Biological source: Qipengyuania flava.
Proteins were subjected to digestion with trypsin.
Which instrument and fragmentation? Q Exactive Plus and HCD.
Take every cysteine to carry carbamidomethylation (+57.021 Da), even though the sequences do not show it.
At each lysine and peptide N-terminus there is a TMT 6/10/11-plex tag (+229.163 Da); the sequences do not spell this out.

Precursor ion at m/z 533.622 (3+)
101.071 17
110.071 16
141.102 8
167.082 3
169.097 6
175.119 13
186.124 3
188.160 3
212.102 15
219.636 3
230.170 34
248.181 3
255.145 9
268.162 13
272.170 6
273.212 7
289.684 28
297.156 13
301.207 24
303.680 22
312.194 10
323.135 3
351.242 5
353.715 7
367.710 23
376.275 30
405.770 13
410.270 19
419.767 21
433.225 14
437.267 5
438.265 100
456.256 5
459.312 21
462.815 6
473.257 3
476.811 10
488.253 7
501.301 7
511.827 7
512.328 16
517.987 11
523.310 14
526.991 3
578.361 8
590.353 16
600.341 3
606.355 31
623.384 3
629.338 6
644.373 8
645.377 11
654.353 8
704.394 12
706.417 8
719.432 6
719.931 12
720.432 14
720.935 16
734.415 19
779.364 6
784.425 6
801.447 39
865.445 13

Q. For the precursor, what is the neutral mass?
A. (m/z − 1.00728) × 3 = 1597.844 Da.

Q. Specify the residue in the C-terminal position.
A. K = lysine.

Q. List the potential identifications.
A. AHPAQPNMM(+15.99)K (prob. 95%)

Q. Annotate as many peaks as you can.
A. 438.265: b2 | 801.447: y5-CH4SO | 230.170: intact tag | 606.355: b4 | 376.275: y1 | 301.207: b1 | 367.710: b5 2+ | 303.680: b4 2+ | 459.312: y2-CH4SO | 410.270: a2 | 734.415: b5 | 101.071: Q immonium | 590.353: y3-CH4SO | 110.071: H immonium | 212.102: int PN | 433.225: y5 2+ | 523.310: y2 | 865.445: y5 | 268.162: b3 2+ | 297.156: int PAQ | 704.394: y4-CH4SO | 141.102: int PA-CO | 578.361: a4 | 706.417: a5 | 654.353: y3 | 273.212: a1 | 169.097: int PA | 473.257: b7 2+ | 219.636: b2 2+